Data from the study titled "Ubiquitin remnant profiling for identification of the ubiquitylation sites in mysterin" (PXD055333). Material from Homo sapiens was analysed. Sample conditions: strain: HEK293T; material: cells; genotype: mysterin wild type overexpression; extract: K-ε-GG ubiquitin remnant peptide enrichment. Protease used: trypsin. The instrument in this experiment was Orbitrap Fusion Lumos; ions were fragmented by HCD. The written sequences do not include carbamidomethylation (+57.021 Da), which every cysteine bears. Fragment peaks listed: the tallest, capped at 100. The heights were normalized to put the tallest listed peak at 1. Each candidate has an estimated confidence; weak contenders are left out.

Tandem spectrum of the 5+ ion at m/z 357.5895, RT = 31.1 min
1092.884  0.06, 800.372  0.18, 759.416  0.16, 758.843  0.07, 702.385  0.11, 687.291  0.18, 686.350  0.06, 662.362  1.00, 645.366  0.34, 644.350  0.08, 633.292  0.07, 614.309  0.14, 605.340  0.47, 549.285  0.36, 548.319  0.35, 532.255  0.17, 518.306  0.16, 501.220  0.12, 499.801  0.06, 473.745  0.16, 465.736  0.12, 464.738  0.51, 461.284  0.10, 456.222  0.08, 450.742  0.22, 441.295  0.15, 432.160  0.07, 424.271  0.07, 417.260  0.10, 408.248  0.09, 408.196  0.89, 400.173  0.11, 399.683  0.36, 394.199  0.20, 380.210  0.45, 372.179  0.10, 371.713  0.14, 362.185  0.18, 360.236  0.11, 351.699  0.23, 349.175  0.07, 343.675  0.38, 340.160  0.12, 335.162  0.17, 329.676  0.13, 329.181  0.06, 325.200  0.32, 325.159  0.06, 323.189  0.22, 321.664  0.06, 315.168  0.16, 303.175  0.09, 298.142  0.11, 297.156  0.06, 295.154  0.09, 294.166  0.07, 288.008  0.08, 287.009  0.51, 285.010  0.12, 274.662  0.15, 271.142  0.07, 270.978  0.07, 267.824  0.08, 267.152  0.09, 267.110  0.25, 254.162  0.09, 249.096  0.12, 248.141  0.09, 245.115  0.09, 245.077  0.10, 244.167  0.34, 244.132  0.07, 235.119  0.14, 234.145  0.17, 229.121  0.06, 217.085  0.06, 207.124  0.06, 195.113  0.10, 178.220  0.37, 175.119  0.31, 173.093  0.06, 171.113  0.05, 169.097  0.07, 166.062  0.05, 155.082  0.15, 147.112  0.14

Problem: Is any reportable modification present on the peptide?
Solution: Yes, it has a diglycine remnant of ubiquitin on K14.

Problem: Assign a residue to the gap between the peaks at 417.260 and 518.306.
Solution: It works out to 101.046, which fits threonine (T) (residue mass 101.048).

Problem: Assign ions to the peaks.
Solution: 155.082 = int PG | 169.097 = b2-NH3+ | 175.119 = y1+ | 195.113 = int PP | 207.124 = int PH-CO | 235.119 = int PH | 267.110 = int HE | 294.166 = y4-H2O++ | 297.156 = b3-H2O+ | 298.142 = b3-NH3+ | 303.175 = y4++ | 315.168 = b3+ | 335.162 = b6-NH3++ | 343.675 = b6++ | 372.179 = int PHH | 380.210 = y6++ | 399.683 = b7-NH3++ | 408.196 = b7++ | 417.260 = y2+ | 456.222 = b8-NH3++ | 464.738 = b8++ | 501.220 = int EPHH | 518.306 = y3+ | 532.255 = b5-NH3+ | 549.285 = b5+ | 605.340 = y4+ | 614.309 = int PHHEL | 644.350 = y5-H2O+ | 662.362 = y5+ | 759.416 = y6+

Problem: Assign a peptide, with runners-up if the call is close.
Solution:
1) KGEPHHELPPGSTK(+114.04)R (confident, 99%)